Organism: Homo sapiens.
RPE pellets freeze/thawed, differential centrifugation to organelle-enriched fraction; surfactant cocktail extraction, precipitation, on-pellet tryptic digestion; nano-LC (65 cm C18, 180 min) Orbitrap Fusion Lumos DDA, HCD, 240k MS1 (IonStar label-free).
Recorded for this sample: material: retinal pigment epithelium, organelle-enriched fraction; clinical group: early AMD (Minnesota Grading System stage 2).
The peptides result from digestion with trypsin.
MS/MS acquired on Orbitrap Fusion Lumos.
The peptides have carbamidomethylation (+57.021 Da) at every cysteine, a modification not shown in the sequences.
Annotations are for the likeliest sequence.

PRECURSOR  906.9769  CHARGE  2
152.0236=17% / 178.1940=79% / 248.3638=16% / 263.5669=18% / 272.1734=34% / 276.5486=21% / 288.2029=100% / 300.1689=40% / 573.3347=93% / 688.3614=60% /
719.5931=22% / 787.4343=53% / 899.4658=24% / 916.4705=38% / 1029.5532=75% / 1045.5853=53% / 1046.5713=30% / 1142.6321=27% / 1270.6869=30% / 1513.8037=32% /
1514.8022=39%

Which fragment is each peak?
288.2029 y2; 573.3347 y5; 688.3614 y6; 787.4343 y7; 916.4705 y8; 1029.5532 y9; 1142.6321 y10; 1270.6869 y11; 1513.8037 y14; 300.1689 b2; 272.1734 a2; 1514.8022 y14 13C

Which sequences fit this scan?
LWAGDQILEVN[Deamidated]GIDLR, 0.99